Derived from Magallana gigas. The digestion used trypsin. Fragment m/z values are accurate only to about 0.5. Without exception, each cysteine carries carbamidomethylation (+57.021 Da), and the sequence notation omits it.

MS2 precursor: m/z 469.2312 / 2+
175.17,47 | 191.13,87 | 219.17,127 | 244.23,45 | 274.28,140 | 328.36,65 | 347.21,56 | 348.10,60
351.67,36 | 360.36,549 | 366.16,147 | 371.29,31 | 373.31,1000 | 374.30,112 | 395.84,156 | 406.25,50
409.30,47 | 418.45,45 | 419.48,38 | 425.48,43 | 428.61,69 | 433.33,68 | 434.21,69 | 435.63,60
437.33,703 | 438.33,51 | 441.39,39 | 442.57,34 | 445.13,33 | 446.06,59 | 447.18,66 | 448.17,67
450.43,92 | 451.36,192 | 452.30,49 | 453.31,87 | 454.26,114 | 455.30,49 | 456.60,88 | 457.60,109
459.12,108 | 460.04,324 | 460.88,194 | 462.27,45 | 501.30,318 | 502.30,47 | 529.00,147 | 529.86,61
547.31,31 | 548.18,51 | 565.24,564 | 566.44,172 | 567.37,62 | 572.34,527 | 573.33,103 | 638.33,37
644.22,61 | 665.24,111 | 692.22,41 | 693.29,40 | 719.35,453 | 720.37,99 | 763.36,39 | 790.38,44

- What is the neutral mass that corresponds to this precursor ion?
  M = (m/z − 1.00728) × 2 = 936.448 Da.

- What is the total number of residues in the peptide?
  8 residues.

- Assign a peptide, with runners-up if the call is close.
  FAM(+15.99)AQPTR
Conf.: near certain, 99%

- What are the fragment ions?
  * 373.31 = y3
* 437.33 = b4
* 565.24 = b5
* 360.36 = y6^2
* 572.34 = y5
* 719.35 = y6
* 460.04 = prec-18^2
* 501.30 = y4
* 566.44 = b5 isotope
* 395.84 = y7^2
* 366.16 = b3
* 219.17 = b2
* 374.30 = y3 isotope
* 573.33 = y5 isotope
* 720.37 = y6 isotope
* 191.13 = a2
* 644.22 = b6-18
* 348.10 = b3-18
* 438.33 = b4 isotope
* 548.18 = b5-17
* 175.17 = y1
* 502.30 = y4 isotope
* 790.38 = y7
* 763.36 = b7
* 547.31 = b5-18

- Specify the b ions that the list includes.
  b2, b3, b4, b5 and b7.

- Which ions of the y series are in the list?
  y1, y3, y4, y5, y6 and y7.

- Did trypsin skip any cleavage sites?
  No missed cleavages.

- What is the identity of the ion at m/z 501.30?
  m/z 501.30 is labelled y4, which refers to the last 4 residues (QPTR), charge 1+.